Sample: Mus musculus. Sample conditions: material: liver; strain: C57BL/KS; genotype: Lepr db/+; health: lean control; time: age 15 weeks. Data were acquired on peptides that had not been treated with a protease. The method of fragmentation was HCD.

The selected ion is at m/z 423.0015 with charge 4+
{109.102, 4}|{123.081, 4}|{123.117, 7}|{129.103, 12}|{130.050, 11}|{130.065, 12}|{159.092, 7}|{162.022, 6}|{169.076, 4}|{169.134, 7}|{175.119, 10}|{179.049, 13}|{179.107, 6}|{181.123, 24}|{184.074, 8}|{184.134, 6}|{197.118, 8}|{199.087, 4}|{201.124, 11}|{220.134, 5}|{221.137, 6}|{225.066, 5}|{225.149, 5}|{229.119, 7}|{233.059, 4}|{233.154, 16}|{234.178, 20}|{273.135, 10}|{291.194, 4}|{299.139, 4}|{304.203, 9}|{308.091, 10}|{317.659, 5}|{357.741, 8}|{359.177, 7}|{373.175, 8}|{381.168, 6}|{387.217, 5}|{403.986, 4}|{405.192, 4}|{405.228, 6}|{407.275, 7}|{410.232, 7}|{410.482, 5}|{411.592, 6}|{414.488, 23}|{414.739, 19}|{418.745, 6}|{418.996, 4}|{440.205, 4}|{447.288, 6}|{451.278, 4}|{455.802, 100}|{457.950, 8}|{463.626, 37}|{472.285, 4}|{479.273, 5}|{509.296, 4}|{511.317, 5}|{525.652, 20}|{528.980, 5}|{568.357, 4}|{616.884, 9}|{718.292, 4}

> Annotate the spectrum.
y1 (175.119); y6(2+) (357.741); y7(2+) (407.275); y8(2+) (455.802); y8(3+) (304.203); y10(2+) (568.357); y11(2+) (616.884); y11(3+) (411.592); y12(3+) (463.626); y13(3+) (525.652); b3(2+) (229.119); y8-NH3(2+) (447.288); y9-NH3(2+) (511.317); b3-NH3 (440.205); b5-NH3(2+) (317.659); a2 (273.135); precursor-NH3(4+) (418.745); internal-RPPQ (479.273); imm. W (159.092); precursor-NH3(4+)+i (418.996)

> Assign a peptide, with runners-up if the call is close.
1. NWRPPQPVKGRVVR [secure]

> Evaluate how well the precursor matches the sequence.
By calculation the m/z is 423.0009, which means an error of +1.3 ppm.